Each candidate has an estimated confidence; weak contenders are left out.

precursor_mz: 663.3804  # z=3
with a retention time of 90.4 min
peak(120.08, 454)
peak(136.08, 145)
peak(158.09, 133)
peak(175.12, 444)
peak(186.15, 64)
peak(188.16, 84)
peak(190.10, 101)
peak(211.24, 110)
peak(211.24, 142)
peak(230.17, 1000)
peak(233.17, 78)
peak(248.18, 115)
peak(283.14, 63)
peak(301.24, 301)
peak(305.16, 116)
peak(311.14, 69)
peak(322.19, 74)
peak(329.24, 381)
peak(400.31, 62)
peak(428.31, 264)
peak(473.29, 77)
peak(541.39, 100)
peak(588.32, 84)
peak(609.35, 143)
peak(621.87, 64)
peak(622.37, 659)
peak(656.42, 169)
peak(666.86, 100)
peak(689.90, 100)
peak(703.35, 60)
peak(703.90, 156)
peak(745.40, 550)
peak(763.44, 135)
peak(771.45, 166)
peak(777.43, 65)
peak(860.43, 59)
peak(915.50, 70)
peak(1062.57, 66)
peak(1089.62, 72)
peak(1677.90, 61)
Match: (+229.16)-VVLDDK(+229.16)DYFLFR, 0.99
Modified residues: a TMT 6/10/11-plex tag on the N-terminus and a TMT 6/10/11-plex tag on K6; Elemental formula: C89[13C]8H148N18[15N]2O24; Calculated monoisotopic mass: 1987.1184 Da; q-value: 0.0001
Annotation:
  175.12 y1
  322.19 y2
  745.40 y5
  860.43 y6
  609.35 y7++
  666.86 y8++
  329.24 b1
  428.31 b2
  541.39 b3
  656.42 b4
  771.45 b5
  622.37 b7++
  703.90 b8++
  777.43 b9++
  158.09 y1-NH3
  305.16 y2-NH3
  301.24 a1
  400.31 a2
  283.14 internal YF-CO
  311.14 internal YF
  473.29 internal DK(+229.16)
  588.32 internal DDK(+229.16)
  703.35 internal DDK(+229.16)D
  120.08 F immonium
  136.08 Y immonium
  230.17 cleaved tag

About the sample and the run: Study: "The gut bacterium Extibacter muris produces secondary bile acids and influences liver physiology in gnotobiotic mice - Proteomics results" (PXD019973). The specimen is from Mus musculus. Sample details: material: liver. Digestion was done with trypsin. Instrument | Q Exactive HF.